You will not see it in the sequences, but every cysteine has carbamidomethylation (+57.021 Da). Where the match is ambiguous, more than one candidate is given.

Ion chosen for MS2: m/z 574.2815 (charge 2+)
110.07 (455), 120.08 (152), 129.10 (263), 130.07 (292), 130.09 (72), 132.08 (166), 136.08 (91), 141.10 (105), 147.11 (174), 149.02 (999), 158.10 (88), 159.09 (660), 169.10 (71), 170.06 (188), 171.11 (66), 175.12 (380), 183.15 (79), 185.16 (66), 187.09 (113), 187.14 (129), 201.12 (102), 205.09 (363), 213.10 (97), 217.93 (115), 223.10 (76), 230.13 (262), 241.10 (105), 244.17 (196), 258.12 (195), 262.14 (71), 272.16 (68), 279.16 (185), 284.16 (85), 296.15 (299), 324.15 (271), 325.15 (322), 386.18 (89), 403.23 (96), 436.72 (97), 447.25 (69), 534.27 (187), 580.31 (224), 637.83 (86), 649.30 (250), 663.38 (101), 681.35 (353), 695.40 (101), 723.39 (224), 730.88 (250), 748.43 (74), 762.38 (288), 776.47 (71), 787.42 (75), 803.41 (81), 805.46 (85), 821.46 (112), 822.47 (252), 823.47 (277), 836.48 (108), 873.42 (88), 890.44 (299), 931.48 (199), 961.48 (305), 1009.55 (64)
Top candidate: WAQLDMIDR (near certain)
PTMs: none
Explained intensity: 29%
Cleavages seen: 7 of 8
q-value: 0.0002
Protein match: Acetyl-CoA hydrolase (A0A0F7SFX9)
Protein positions: 85-93
Taxon: Phaffia rhodozyma
Peak assignments: 159.09 Imm-W, 175.12 y1, 230.13 a2, 258.12 b2, 325.15 y5^2, 386.18 b3, 403.23 y3, 436.72 y7-H2O^2, 534.27 y4, 649.30 y5, 762.38 y6, 873.42 y7-NH3, 890.44 y7, 961.48 y8

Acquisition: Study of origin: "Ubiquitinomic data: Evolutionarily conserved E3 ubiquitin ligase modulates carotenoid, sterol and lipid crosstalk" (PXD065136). Taxon: Phaffia rhodozyma. Sample details: strain: CBS 6938; genotype: wild type; material: cells; time: 12 h culture; extract: K-ε-GG ubiquitin remnant peptide enrichment. enzyme=trypsin. Spectra were acquired by HCD fragmentation; the instrument was Q Exactive HF-X.